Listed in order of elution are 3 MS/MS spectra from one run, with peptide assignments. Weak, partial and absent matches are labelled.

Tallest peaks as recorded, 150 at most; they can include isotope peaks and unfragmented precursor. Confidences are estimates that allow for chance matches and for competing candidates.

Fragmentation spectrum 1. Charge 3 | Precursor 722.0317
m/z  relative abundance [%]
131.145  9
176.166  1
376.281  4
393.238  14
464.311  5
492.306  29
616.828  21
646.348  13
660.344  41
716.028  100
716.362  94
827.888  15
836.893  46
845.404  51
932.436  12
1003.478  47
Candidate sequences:
1. [+229.1629]-YVPPSSTDRSPY[+79.9663]EK[+229.1629] (fairly confident)
Chemical formula: C88[13C]8H149N20[15N]2O32P
Calculated monoisotopic mass: 2163.0655 Da
Explained intensity: 88%
Source protein: Mucin-1 (MUC1, P15941)
Neutral mass: 2163.073 Da
Peak assignments: 131.145 -> reporter ion, 376.281 -> y1, 393.238 -> b1, 464.311 -> a2, 492.306 -> b2, 616.828 -> b9^2, 660.344 -> b10^2, 716.028 -> precursor-H2O^3, 716.362 -> precursor-H2O^3 isotope, 827.888 -> y12-H2O^2, 836.893 -> y12^2, 845.404 -> y4, 932.436 -> y5

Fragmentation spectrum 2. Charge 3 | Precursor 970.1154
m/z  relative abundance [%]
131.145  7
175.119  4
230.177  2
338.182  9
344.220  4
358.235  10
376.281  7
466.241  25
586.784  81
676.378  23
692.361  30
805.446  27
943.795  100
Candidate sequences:
1. [+229.1629]-NNYALNTTATY[+79.9663]AEPY[+79.9663]RPIQYR (tentative)
2. [+229.1629]-NNYALNT[+79.9663]TATYAEPY[+79.9663]RPIQYR (doubtful)
3. [+229.1629]-NNYALNTTAT[+79.9663]YAEPY[+79.9663]RPIQYR (doubtful)
4. [+229.1629]-NNYALNTT[+79.9663]ATYAEPY[+79.9663]RPIQYR (doubtful)
Source protein: Plakophilin-4 (PKP4, Q99569)
Neutral mass: 2907.324 Da
Peak assignments for the leading candidate: 131.145 -> reporter ion, 175.119 -> y1, 338.182 -> y2, 466.241 -> y3, 586.784 -> y8^2, 676.378 -> y5, 692.361 -> b4, 805.446 -> b5

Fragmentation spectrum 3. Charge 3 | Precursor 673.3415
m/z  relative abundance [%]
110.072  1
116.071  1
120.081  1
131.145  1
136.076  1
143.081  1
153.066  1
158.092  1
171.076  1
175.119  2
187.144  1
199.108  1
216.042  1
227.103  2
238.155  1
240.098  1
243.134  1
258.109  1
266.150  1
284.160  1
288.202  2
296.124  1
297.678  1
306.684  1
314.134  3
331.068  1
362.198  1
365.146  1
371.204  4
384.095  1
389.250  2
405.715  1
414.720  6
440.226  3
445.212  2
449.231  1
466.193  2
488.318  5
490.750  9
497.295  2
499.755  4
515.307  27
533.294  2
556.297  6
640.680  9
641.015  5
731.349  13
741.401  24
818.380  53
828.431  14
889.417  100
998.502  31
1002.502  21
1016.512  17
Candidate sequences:
1. [+229.1629]-SPTPESSTIASY[+79.9663]VTLR (confident)
Chemical formula: C82[13C]4H142N20[15N]O32P
Calculated monoisotopic mass: 2016.9972 Da
Explained intensity: 88%
Source protein: Pleckstrin homology domain-containing family A member 5 (PLEKHA5, Q9HAU0)
Neutral mass: 2017.003 Da
Peak assignments: 131.145 -> reporter ion, 136.076 -> immonium Y, 158.092 -> y1-NH3, 175.119 -> y1, 199.108 -> internal PT, 216.042 -> immonium Y(ph), 227.103 -> internal PE, 288.202 -> y2, 296.124 -> internal PES-H2O, 314.134 -> internal PES, 331.068 -> internal SY[+79.9663], 389.250 -> y3, 445.212 -> y7^2, 488.318 -> y4, 497.295 -> b3-H2O, 515.307 -> b3, 640.680 -> precursor-H3PO4^3, 641.015 -> precursor-H3PO4^3 isotope, 731.349 -> y5, 741.401 -> b5, 818.380 -> y6, 828.431 -> b6, 889.417 -> y7, 998.502 -> b8-H2O, 1002.502 -> y8, 1016.512 -> b8

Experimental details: Organism(s): Homo sapiens. The study asks how KRAS G12C mutant lung cancer cell lines adapt their signaling after short-term treatment with the covalent KRAS G12C inhibitor ARS-1620. Phosphotyrosine peptides from untreated and treated cell lines were enriched, TMT-multiplexed and profiled to compare signaling between epithelial and mesenchymal subtypes. Cells lysed in denaturing buffer, reduced/alkylated, trypsin digested, desalted; anti-phosphotyrosine (pY-1000) immunoprecipitation, TMT labelling, IMAC enrichment; nanoLC-MS/MS on Q Exactive HF-X with TMT quantification. Conditions of this sample: material: KRAS G12C lung cancer cell lines; genotype: KRAS G12C; extract: phosphotyrosine peptide enrichment (anti-pY-1000 and IMAC). The digest was prepared with trypsin.